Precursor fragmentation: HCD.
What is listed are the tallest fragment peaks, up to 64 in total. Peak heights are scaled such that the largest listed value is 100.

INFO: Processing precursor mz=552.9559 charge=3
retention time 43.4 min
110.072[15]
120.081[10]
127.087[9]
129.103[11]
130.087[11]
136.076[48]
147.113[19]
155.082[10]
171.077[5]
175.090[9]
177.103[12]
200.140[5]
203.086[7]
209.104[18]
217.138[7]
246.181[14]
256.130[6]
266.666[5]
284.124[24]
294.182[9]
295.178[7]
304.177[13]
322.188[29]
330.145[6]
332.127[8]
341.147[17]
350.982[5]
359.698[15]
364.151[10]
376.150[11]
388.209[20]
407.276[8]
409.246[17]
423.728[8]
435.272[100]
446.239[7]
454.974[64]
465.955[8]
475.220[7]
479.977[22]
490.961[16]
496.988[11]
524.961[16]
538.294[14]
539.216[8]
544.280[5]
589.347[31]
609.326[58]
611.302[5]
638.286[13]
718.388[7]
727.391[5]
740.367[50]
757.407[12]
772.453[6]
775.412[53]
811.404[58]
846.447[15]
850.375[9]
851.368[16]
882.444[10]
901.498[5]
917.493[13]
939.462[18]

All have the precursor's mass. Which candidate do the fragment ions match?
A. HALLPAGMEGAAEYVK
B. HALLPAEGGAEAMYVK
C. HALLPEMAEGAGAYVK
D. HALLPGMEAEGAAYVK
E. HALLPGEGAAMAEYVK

Which one? E, HALLPGEGAAMAEYVK.

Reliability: secure
Peak labels:
m/z 110.072: imm H
m/z 127.087: int PG-CO
m/z 129.103: y1-H2O
m/z 130.087: y1-NH3
m/z 136.076: imm Y
m/z 147.113: y1
m/z 155.082: int PG
m/z 175.090: int AM-CO
m/z 203.086: int AM
m/z 209.104: b2
m/z 246.181: y2
m/z 266.666: b5++
m/z 284.124: int PGE
m/z 295.178: b6++
m/z 304.177: b3-H2O
m/z 322.188: b3
m/z 332.127: int MAE
m/z 341.147: int PGEG
m/z 359.698: b7++
m/z 364.151: int AEY
m/z 388.209: b8++
m/z 407.276: a4
m/z 409.246: y3
m/z 423.728: b9++
m/z 435.272: b4
m/z 589.347: b6
m/z 609.326: y5
m/z 718.388: b7
m/z 740.367: y6
m/z 757.407: b8-H2O
m/z 775.412: b8
m/z 811.404: y7
m/z 846.447: b9
m/z 882.444: y8
m/z 917.493: b10
m/z 939.462: y9